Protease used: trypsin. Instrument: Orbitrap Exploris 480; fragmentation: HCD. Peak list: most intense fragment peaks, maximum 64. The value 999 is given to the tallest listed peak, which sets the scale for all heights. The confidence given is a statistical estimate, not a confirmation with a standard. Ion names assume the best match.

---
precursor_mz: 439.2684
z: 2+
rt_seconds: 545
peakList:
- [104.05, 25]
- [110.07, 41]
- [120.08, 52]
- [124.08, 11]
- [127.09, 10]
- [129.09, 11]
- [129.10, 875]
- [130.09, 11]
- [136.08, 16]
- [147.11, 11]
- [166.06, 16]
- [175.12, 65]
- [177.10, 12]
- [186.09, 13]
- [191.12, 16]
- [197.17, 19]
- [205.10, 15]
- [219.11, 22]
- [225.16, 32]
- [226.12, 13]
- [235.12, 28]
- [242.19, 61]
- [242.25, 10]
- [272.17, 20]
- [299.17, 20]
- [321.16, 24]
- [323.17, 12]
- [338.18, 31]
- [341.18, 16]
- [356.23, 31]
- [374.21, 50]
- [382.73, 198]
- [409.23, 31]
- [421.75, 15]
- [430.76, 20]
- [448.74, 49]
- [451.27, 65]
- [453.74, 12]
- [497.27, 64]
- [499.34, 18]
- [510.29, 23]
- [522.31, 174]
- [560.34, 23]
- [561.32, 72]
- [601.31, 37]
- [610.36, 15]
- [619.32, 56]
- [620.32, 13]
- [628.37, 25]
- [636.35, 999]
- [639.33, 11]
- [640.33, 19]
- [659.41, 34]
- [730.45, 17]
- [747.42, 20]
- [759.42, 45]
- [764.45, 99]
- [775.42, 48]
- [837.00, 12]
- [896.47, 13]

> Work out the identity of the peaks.
- y1, 175.12
- y2, 338.18
- y3, 451.27
- y4, 522.31
- y5, 636.35
- y6, 764.45
- y6^2, 382.73
- b2, 242.19
- b3, 356.23
- y2-NH3, 321.16
- y5-NH3, 619.32
- y6-NH3, 747.42
- y6-NH3^2, 374.21
- b2-NH3, 225.16
- precursor-NH3^2, 430.76
- NA internal, 186.09
- NAL internal, 299.17
- Imm-Y, 136.08

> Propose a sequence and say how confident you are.
1. LKNALYR: very high, 99%